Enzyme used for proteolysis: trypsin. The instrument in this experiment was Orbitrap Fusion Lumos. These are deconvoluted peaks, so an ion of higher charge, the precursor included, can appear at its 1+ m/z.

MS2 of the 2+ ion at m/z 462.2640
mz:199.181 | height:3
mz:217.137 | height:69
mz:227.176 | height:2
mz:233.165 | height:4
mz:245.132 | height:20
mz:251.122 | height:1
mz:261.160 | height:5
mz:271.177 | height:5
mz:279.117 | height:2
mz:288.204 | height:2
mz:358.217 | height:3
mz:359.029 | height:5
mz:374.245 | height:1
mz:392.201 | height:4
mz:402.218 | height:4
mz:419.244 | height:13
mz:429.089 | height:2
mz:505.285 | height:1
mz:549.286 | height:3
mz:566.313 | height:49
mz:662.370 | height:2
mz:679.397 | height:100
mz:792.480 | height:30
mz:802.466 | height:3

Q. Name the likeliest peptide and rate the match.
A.
* MLLFMIR [99%]

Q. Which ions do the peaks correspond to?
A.
int. LL-CO	199.18
a2	217.14
int. LL	227.18
int. LF-CO	233.17
b2	245.13
int. FM-CO	251.12
int. LF	261.16
y2-NH3	271.18
int. FM	279.12
y2	288.20
b3	358.22
int. LLF	374.25
int. LFM	392.20
y3-NH3	402.22
y3	419.24
b4	505.29
y4-NH3	549.29
y4	566.31
y5-NH3	662.37
y5	679.40
y6	792.48

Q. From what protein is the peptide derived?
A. DNA-directed RNA polymerase I subunit RPA135 (RPA135, P22138), residues 373 to 379.

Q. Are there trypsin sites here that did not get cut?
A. No missed sites.

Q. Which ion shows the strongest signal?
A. The ion y5 accounts for m/z 679.397: the last 5 residues (LFMIR), charge 1+.